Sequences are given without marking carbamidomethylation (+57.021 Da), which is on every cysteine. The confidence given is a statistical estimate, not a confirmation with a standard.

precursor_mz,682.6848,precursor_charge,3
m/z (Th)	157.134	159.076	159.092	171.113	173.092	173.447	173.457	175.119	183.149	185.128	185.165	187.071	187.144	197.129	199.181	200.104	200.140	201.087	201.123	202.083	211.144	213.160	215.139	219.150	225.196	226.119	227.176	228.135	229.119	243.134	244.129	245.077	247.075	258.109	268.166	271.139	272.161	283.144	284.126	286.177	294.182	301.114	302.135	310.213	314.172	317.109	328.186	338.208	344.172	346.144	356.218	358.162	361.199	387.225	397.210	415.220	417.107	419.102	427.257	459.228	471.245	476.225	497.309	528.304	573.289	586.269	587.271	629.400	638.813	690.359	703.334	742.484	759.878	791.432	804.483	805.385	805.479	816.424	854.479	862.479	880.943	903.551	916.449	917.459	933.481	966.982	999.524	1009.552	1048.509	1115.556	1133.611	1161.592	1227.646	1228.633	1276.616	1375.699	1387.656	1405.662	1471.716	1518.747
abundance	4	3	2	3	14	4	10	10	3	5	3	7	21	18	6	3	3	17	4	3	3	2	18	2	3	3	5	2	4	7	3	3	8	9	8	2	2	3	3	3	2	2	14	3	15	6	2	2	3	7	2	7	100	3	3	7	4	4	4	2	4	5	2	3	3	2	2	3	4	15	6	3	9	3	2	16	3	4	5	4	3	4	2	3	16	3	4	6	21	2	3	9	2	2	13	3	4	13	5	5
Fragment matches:
y1+	175.119
y2+	361.199
y3+	476.225
y5+	690.359
y6+	805.385
y7+	933.481
y8+	1048.509
y9+	1161.592
y10+	1276.616
y10++	638.813
y11+	1405.662
y11++	703.334
y12+	1518.747
y12++	759.878
y13++	816.424
y14++	880.943
y16++	966.982
b2+	215.139
b3+	286.177
b4+	415.220
b5+	528.304
y2-NH3+	344.172
y11-H2O+	1387.656
b2-H2O+	197.129
b3-H2O+	268.166
b4-H2O+	397.210
a2+	187.144
a4+	387.225
internal-TA	173.092
internal-LL-CO	199.181
internal-AE	201.087
internal-DI-CO	201.123
internal-LL	227.176
internal-DI	229.119
internal-EL	243.134
internal-DK	244.129
internal-ED	245.077
internal-TAE-H2O	284.126
internal-TAE	302.135
internal-AEL	314.172
internal-ELL-H2O	338.208
internal-ELL	356.218
internal-LED	358.162
internal-AELL	427.257
internal-LLED	471.245
immonium W	159.092
First choice: ITAELLEDIDKDTIDWR
Assignment confidence: confident
Other possibilities: none found
Modifications: none | Formula: C90H144N22O32 | Precursor error: +0.4 ppm | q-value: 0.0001 | Source protein: DNA gyrase subunit A (gyrA, D5RE79) | Location: 126-142 | Species: Fusobacterium nucleatum | Neutral mass: 2045.033 Da | Residues the ladder does not order: T13-I14

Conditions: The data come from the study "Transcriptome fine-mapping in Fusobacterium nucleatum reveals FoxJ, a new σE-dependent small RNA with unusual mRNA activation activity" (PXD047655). Organism(s): Fusobacterium nucleatum subsp. nucleatum ATCC 23726. The sample: strain: ATCC 23726; material: cells; genome: NZ_CP028109.1. Peptides were produced with trypsin as the protease. Acquisition details: instrument Orbitrap Fusion, fragmentation HCD.